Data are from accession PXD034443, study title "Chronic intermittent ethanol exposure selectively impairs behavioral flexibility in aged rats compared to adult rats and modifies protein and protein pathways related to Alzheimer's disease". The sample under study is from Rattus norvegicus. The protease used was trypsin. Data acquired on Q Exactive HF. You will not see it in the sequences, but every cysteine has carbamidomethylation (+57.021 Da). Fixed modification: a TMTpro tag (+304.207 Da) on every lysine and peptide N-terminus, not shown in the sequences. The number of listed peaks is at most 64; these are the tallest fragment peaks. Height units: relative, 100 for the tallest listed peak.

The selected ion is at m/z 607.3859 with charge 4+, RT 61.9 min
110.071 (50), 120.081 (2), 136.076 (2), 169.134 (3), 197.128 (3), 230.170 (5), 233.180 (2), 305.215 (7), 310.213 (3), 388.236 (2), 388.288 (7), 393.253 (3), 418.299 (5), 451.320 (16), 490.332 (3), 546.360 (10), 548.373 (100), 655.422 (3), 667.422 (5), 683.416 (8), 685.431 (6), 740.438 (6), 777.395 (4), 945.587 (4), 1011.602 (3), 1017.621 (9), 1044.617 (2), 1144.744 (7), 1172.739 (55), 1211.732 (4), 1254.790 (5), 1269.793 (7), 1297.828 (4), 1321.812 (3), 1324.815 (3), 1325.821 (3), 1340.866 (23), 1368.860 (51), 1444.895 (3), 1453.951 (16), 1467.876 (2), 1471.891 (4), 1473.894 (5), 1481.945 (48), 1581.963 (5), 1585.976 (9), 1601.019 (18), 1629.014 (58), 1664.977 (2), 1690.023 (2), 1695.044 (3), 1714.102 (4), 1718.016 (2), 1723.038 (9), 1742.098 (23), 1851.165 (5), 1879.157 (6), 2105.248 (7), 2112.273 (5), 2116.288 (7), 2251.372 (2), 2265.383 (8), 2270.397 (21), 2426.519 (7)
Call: IGAHGKPVIFLHPK
Est. probability: 99%
Mods: only the fixed ones
Chemical formula: C97[13C]21H191N23[15N]6O24
Theoretical neutral mass: 2425.5143 Da
Precursor mass error: +0.1 ppm
Backbone bonds with an ion: 12 of 13
Protein match: Methylmalonyl CoA epimerase (Mcee, A0A8I6AMQ5)
Neutral mass: 2425.514 Da
Order not shown by the fragments: G2-A3
Fragment assignments:
- H immonium, 110.071
- F immonium, 120.081
- internal-PV-CO, 169.134
- internal-PV, 197.128
- cleaved tag, 305.215
- internal-PVI, 310.213
- b1, 418.299
- y1, 451.320
- internal-GK, 490.332
- b3, 546.360
- y2, 548.373
- a4, 655.422
- y3-H2O, 667.422
- b4, 683.416
- y3, 685.431
- b5, 740.438
- y5, 945.587
- a6, 1144.744
- b6, 1172.739
- y8, 1254.790
- b7, 1269.793
- a8, 1340.866
- b8, 1368.860
- a9, 1453.951
- b9, 1481.945
- a10, 1601.019
- b10, 1629.014
- a11, 1714.102
- b11, 1742.098
- a12, 1851.165
- b12, 1879.157
- prec, 2426.519